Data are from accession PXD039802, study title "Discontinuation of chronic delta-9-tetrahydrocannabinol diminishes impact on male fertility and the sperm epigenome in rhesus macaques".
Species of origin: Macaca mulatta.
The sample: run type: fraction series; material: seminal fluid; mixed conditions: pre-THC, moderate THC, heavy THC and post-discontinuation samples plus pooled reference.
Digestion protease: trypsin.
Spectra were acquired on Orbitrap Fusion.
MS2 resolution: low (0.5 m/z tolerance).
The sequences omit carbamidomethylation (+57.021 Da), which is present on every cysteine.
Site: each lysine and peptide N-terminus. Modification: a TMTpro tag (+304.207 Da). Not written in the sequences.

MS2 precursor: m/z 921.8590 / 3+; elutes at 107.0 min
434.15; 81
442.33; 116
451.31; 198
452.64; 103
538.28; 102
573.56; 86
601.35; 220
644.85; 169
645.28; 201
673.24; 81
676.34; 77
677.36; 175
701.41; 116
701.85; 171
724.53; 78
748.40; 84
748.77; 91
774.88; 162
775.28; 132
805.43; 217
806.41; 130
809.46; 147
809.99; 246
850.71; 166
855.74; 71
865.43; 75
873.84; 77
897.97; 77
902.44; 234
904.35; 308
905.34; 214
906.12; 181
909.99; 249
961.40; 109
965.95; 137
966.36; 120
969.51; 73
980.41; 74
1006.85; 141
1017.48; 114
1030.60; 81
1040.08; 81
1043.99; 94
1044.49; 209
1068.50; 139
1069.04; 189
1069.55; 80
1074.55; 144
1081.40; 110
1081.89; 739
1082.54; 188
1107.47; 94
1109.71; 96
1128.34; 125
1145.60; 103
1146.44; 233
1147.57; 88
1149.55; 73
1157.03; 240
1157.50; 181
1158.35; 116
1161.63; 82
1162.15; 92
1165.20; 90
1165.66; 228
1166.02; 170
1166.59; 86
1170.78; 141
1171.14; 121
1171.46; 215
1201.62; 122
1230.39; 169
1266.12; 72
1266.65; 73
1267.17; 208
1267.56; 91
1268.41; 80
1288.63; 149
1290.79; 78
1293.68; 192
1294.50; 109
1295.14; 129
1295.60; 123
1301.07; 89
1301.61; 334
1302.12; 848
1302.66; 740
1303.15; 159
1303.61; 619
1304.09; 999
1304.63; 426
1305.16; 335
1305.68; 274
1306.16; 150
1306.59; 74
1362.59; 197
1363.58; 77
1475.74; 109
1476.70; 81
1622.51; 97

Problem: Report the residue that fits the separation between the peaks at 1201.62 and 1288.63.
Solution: The peaks are 87.01 apart, matching serine (S) with residue mass 87.03.

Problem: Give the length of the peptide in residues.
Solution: It has 16 residues.

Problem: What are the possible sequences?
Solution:
1. ELEEVLESELSGNFKK (0.99)

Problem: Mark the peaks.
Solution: 434.15 b1, 451.31 y1, 676.34 b3, 805.43 b4, 806.41 b4 iso1, 809.46 y9 2+, 873.84 y10 2+, 904.35 b5, 905.34 b5 iso1, 980.41 y12 2+, 1017.48 b6, 1030.60 y3, 1044.49 y13 2+, 1146.44 b7, 1147.57 b7 iso1, 1165.66 y15 2+, 1201.62 y5, 1288.63 y6, 1362.59 b9, 1363.58 b9 iso1, 1475.74 b10, 1476.70 b10 iso1

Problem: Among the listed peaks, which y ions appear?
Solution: y1, y3, y5, y6, y9, y10, y12, y13 and y15.

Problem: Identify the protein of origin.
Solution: Annexin (ANXA13, A0A5F7ZE55), residues 104 to 119 (other genes whose proteins hold it: 1).